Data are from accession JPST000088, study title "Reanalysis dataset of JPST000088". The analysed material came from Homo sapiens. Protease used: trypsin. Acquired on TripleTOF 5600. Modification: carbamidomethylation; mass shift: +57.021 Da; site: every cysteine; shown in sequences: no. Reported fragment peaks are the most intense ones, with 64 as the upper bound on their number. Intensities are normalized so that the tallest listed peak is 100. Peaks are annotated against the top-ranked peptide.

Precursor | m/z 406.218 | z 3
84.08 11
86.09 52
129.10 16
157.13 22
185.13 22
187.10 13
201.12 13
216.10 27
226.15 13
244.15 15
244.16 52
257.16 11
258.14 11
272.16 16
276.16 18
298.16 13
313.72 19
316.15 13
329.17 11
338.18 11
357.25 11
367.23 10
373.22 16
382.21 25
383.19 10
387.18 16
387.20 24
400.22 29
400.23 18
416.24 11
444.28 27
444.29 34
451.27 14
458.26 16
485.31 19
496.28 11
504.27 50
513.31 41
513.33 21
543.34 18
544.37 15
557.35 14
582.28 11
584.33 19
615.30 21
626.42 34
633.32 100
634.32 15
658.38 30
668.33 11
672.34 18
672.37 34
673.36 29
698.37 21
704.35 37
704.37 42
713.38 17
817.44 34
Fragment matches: a2 (157.13), b2 (185.13), internal-SQ (216.10), a3 (244.16), y2-H2O (258.14), b3 (272.16), y2 (276.16), b4-H2O (382.21), b4-NH3 (383.19), b4 (400.22), a5 (485.31), b5-NH3 (496.28), y4 (504.27), b5 (513.31), b6 (584.33), y5-H2O (615.30), y5 (633.32), y6 (704.35), b7 (713.38), y7 (817.44)
Top hit: ALSQLAEVEEK
Certainty: 0.99
Other candidates: none found
PTMs: none
Share of listed intensity explained: 45%
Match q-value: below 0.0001
Order not shown by the fragments: A1-L2, V8-E9, E10-K11